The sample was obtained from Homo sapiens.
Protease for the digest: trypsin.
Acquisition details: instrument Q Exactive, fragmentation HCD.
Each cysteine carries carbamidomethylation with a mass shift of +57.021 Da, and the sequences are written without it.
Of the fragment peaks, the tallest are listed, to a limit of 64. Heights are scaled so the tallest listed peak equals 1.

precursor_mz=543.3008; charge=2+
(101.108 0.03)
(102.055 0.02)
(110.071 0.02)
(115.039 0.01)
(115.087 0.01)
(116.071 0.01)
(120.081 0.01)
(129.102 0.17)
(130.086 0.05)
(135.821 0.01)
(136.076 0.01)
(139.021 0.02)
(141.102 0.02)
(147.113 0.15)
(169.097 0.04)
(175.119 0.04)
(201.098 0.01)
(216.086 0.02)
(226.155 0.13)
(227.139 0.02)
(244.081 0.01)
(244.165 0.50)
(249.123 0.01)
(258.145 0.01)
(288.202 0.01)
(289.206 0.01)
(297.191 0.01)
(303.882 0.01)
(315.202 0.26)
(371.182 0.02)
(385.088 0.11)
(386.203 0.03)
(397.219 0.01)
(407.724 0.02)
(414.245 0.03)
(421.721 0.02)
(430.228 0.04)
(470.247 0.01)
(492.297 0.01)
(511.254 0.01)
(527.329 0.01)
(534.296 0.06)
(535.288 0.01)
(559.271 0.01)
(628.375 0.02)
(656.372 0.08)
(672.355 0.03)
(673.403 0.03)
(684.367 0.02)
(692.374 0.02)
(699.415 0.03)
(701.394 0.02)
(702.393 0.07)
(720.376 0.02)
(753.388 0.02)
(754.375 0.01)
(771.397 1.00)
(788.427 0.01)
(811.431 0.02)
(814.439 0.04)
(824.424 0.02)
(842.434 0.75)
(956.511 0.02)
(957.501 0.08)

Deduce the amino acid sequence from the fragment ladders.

The precursor, m/z 543.3008 with charge state 2+, has neutral mass 1084.587 Da.

y series, reading in from the C-terminus, initial value water plus a proton (19.018):
y1 147.113: +128.095 = K
y2 244.165: +97.052 = P
y3 315.202: +71.037 = A
y4 430.228: +115.026 = D
y5 559.271: +129.043 = E
y6 672.355: +113.084 = L/I
How far from the last y ion to MH+? 413.24 = a gap of unknown composition

b series read N-terminus first; origin at a proton (1.007):
b ion 258.145: +257.138 = possibly E + K, or R + T
b ion 414.245: +156.100 = R
b ion 527.329: +113.084 = L/I
b ion 656.372: +129.043 = E
b ion 771.397: +115.025 = D
b ion 842.434: +71.037 = A
From the last b ion to the whole peptide (MH+ - H2O): 225.15 = possibly K + P

These singly charged ions give only part of the sequence: (257.138 Da)RLEDAPK. Leu and Ile weigh the same, so both are written L.

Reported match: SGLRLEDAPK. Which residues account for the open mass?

257.138 Da is SGL, whose residues add up to 257.138.
The peptide's calculated mass is 1084.588 Da.

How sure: very high
Marked peaks: {"147.113": "y1", "244.165": "y2", "315.202": "y3", "430.228": "y4", "559.271": "y5", "672.355": "y6", "258.145": "b3", "414.245": "b4", "527.329": "b5", "656.372": "b6", "771.397": "b7", "386.203": "b7(2+)", "842.434": "b8", "421.721": "b8(2+)", "470.247": "b9(2+)", "129.102": "y1-18", "130.086": "y1-17", "226.155": "y2-18", "227.139": "y2-17", "297.191": "y3-18", "811.431": "y7-17", "397.219": "b4-17", "753.388": "b7-18", "754.375": "b7-17", "824.424": "b8-18", "628.375": "a6", "814.439": "a8", "534.296": "precursor-18(2+)", "141.102": "int AP-28", "169.097": "int AP", "101.108": "imm(K)", "102.055": "imm(E)"}